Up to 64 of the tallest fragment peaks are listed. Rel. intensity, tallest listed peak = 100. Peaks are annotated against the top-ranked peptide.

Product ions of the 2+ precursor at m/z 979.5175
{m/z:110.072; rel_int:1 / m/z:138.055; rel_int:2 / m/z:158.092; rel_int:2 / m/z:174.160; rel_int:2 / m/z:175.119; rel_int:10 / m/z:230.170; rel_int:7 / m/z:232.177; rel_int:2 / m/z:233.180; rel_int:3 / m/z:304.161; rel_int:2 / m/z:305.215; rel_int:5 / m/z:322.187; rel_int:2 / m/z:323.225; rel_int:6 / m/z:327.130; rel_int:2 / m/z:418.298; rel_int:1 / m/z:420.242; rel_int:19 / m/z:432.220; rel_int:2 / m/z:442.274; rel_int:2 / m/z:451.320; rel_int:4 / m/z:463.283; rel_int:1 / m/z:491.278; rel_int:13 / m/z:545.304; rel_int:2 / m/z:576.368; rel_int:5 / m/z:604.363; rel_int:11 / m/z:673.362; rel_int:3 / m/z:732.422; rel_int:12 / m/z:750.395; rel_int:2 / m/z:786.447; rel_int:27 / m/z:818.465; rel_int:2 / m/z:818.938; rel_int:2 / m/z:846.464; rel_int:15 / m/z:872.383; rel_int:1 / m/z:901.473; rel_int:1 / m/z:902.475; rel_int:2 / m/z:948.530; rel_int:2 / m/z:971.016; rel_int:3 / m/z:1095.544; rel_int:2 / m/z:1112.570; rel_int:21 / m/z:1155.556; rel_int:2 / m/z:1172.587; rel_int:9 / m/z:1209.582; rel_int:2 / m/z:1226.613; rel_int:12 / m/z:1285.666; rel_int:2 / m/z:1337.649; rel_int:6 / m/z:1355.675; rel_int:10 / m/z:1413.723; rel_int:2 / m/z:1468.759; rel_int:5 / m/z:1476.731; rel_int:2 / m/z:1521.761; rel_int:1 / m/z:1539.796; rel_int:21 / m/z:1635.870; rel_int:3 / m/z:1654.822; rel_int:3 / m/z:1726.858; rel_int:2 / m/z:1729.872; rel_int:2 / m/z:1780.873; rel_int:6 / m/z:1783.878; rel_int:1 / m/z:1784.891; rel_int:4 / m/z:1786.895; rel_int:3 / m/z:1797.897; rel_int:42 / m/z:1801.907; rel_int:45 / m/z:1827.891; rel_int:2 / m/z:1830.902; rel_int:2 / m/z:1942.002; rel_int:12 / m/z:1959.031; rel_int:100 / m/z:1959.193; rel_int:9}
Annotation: y1 = 175.119, y2 = 304.161, y3 = 432.220, y4 = 545.304, y5 = 673.362, y6 = 786.447, y7 = 901.473, y9 = 1112.570, y10 = 1226.613, b1 = 420.242, b2 = 491.278, b3 = 604.363, b4 = 732.422, b5 = 846.464, b8 = 1172.587, b9 = 1285.666, b10 = 1413.723, y1-NH3 = 158.092, y9-NH3 = 1095.544, y10-NH3 = 1209.582, y11-NH3 = 1337.649, y13-NH3 = 1521.761, b8-NH3 = 1155.556, a2 = 463.283, a3 = 576.368, a5 = 818.465, int PND = 327.130, tag ion = 305.215
Peptide: (tmtpro)-DAIQNPNDIQLQER
Conf.: 99%
Mods: a TMTpro tag on the N-terminus | Matched intensity: 38% | Bond coverage: 12 of 13 | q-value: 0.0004 | From protein: Protein FAM49A isoform X1 (LOC103067338, A0A9F2R6S3) | Species: Python bivittatus | Measured neutral mass: 1957.020 Da | Residues the ladder does not order: P6-N7

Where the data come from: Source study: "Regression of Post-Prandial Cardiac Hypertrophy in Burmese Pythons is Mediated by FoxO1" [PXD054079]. The sample derives from Python bivittatus. Recorded for this sample: material: heart ventricle tissue; mixed: pooled feeding timepoints (TMT multiplex). Peptides were produced with trypsin as the protease. Mass spectrometer used: Q Exactive HF-X. The software merged each recognised isotope cluster into one peak at charge 1.